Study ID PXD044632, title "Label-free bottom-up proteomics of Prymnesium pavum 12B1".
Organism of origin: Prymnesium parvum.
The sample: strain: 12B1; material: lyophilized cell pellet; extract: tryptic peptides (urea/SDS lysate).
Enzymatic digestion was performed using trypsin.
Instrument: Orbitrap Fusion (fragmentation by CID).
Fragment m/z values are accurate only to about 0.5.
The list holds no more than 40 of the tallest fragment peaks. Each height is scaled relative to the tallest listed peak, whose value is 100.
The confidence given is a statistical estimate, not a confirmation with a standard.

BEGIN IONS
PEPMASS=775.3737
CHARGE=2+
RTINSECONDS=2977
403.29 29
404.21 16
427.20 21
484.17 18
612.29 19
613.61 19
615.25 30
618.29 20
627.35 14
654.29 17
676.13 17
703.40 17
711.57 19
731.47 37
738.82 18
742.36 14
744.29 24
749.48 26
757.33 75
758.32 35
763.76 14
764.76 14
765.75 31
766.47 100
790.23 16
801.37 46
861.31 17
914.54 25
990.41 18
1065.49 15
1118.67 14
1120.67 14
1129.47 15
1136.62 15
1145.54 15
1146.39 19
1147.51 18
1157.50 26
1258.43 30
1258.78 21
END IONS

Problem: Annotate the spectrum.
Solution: 403.29 [y3]; 615.25 [y5]; 618.29 [b6-H2O]; 731.47 [b7-H2O]; 744.29 [y6]; 749.48 [b7]; 766.47 [p-H2O^2]; 801.37 [y7]; 914.54 [y8]; 1129.47 [b11-H2O]; 1157.50 [y11]; 1258.43 [y12]

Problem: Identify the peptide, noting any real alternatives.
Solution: YKTGADIGEPDIDR, almost certain